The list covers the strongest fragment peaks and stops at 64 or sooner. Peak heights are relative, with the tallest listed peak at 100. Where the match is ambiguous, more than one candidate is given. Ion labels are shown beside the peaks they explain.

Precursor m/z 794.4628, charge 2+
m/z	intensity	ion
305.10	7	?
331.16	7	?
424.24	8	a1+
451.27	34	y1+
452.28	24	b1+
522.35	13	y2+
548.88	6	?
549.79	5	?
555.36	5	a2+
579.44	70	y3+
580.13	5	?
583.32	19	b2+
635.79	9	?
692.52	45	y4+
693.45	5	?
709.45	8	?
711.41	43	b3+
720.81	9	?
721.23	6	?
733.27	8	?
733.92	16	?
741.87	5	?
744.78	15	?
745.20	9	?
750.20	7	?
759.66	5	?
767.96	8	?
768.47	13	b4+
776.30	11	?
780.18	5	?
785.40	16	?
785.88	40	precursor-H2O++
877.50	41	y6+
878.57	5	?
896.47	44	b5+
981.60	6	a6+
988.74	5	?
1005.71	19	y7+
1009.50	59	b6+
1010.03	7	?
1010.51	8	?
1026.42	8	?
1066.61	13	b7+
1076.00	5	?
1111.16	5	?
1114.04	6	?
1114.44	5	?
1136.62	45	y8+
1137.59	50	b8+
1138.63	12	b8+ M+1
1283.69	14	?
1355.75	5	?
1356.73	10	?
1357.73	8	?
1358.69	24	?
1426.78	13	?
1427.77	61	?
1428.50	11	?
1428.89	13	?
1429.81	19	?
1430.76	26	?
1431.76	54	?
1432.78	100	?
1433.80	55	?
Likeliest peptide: [TMTpro]-FMQGQIGAK[TMTpro] (confident, 99%)
Chemical formula: C59[13C]14H120N14[15N]4O18S | Theoretical neutral mass: 1586.9100 Da | Error: +0.7 ppm | Explained intensity: 49% | Bonds covered: 8 of 8 | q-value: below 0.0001 | Taxon: Streptomyces formicae

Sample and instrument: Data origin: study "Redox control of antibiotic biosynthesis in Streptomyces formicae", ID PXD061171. Sample species: Streptomyces formicae. Sample conditions: material: whole-cell biomass; medium: SFM agar; time: 5 days growth. Proteolytic enzyme: trypsin. Peptides were fragmented with CID and the spectra were recorded on Orbitrap Eclipse. Low-resolution MS/MS; allow 0.5 m/z on fragment masses.